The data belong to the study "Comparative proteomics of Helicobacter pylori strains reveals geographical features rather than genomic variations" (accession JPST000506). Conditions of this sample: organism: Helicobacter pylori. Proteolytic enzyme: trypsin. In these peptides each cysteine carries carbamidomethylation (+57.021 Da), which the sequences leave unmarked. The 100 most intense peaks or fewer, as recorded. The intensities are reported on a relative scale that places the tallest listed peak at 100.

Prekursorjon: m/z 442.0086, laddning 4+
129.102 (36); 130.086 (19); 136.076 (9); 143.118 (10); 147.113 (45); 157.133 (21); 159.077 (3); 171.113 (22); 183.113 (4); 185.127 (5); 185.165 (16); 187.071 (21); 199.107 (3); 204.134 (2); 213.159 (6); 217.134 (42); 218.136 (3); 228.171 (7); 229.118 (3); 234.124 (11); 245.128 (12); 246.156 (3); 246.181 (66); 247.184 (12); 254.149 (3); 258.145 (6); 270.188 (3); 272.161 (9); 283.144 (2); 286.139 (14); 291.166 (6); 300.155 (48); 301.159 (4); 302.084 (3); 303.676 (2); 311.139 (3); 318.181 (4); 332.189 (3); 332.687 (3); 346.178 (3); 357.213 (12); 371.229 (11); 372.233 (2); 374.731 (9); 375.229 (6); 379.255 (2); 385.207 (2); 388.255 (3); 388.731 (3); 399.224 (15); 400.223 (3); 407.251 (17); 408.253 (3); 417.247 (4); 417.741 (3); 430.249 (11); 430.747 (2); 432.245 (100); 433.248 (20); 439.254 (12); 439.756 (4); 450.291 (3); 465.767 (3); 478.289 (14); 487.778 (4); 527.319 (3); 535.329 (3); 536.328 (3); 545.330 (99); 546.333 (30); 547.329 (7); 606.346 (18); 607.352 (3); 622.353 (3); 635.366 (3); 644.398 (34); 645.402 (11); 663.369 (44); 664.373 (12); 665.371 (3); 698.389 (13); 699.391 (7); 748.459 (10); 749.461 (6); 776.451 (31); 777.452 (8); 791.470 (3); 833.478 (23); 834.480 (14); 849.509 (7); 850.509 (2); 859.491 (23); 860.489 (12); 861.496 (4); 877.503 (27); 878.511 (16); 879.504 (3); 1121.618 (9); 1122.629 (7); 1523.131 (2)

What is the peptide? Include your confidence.
RLHAQGITPFVIGEVK, 99%

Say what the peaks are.
y4 (432.25), y5 (545.33), y2 (246.18), IGE internal (300.16), y1 (147.11), b6 (663.37), PF-CO internal (217.13), y1-H2O (129.10), y6 (644.40), b7 (776.45), y5 iso1 (546.33), b8 (877.50), b8-H2O (859.49), GI internal (171.11), GE internal (187.07), y4 iso1 (433.25), y1-NH3 (130.09), b5 (606.35), b3 (407.25), VI-CO internal (185.17), b8 iso1 (878.51), VIGE internal (399.22), b4 (478.29), GEV internal (286.14), PF internal (245.13), b8-H2O iso1 (860.49), b6 iso1 (664.37), y2 iso1 (247.18), y3-H2O (357.21), b8 2+ (439.25), y6 iso1 (645.40), b8-H2O 2+ (430.25), GI-CO internal (143.12), a7 (748.46), b10 (1121.62), GIT internal (272.16), b7 iso1 (777.45), a8 (849.51), b10 iso1 (1122.63), y2-H2O (228.17), VI internal (213.16), a7 iso1 (749.46), IGE internal iso1 (301.16), FVIG internal (417.25), b8 2+ iso1 (439.76), b9 2+ (487.78), b8-H2O iso2 (861.50), GE-CO internal (159.08), b2 (270.19), b6 2+ (332.19), a4 (450.29), EV internal (229.12), y7 (791.47), PF-CO internal iso1 (218.14), TP internal (199.11), b5 iso1 (607.35), VIGE internal iso1 (400.22), b6 iso2 (665.37), b3 iso1 (408.25), TPF internal (346.18), GIT-H2O internal (254.15), y5-H2O (527.32), y12-H2O 2+ (635.37), b7 2+ (388.73), a8 iso1 (850.51), b8-H2O 2+ iso1 (430.75), a3 (379.26), b5 2+ (303.68)

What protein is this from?
Phospho-sugar mutase (AA973_05785, A0A1A9H9J3, Helicobacter pylori), residues 268 to 283 (other genes whose proteins hold it: 33).

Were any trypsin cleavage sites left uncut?
1, namely after R1.